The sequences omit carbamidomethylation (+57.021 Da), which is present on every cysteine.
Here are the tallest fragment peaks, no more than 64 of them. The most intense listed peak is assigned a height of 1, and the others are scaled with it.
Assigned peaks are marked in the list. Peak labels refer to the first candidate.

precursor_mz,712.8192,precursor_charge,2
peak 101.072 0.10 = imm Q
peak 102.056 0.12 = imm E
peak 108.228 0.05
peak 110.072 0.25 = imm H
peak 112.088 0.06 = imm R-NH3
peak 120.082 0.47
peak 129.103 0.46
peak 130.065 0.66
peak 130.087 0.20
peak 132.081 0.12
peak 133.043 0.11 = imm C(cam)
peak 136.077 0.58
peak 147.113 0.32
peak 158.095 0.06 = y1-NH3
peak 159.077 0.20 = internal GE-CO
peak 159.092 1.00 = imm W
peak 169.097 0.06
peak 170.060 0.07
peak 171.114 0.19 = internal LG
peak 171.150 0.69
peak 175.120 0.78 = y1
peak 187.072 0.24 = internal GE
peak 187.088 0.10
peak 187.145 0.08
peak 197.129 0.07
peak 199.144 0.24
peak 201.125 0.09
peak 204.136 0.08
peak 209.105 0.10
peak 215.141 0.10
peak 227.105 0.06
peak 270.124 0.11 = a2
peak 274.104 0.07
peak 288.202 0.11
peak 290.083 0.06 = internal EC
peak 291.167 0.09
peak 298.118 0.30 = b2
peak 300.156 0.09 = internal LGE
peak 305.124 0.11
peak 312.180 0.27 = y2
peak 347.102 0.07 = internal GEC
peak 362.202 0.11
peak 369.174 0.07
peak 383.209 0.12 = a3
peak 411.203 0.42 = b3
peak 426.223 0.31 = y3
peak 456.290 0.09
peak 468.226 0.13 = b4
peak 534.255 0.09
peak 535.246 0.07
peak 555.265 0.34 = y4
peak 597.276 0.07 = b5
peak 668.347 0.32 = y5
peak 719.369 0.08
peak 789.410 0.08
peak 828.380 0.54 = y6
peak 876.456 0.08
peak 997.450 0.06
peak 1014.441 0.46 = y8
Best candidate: [Gln->pyro-Glu]-QWLGECLENHR
How sure: 0.99
Modifications: cyclisation to pyroglutamate on the N-terminus
Elemental formula: C61H89N19O19S
Precursor error: -4.5 ppm
Intensity explained: 54%
Backbone bonds with an ion: 9 of 10
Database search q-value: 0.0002
From protein: Heterokaryon incompatibility domain-containing protein (SMACR_08522, A0A8S8ZHQ2)
Position in protein: 259-269
Species: Sordaria macrospora
Order taken from the database: Q1-W2

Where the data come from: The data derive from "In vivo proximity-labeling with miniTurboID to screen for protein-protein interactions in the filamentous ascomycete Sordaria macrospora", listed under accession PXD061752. Sample: Sordaria macrospora. Sample details: material: mycelium, biotin affinity-enriched proteins; medium: Biomalt maize medium. The sample was digested using trypsin. Spectrometer: Q Exactive HF. Fragment m/z values are singly charged equivalents where a charge could be assigned, and as recorded otherwise.